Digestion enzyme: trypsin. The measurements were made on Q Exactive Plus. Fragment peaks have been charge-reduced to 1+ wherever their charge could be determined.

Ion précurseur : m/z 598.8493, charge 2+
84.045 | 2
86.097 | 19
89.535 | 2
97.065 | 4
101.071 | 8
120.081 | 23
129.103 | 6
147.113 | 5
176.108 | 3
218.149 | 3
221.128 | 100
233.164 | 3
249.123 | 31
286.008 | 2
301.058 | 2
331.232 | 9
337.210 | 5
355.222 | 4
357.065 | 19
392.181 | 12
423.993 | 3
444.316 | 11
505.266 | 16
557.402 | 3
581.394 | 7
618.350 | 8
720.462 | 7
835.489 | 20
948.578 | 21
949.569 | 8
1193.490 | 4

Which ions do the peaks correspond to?
immonium L/I (86.097), immonium F (120.081), y1-H2O (129.103), y1 (147.113), y2 (218.149), a2 (221.128), b2 (249.123), y3 (331.232), internal-LDY (392.181), y4 (444.316), internal-LDYI (505.266), y5 (557.402), y6 (720.462), y7 (835.489), y8 (948.578)

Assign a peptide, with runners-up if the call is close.
TFLDYILLAK (99%)

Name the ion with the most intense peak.
m/z 221.128 = a2; the first 2 residues (TF), charge 1+, minus CO.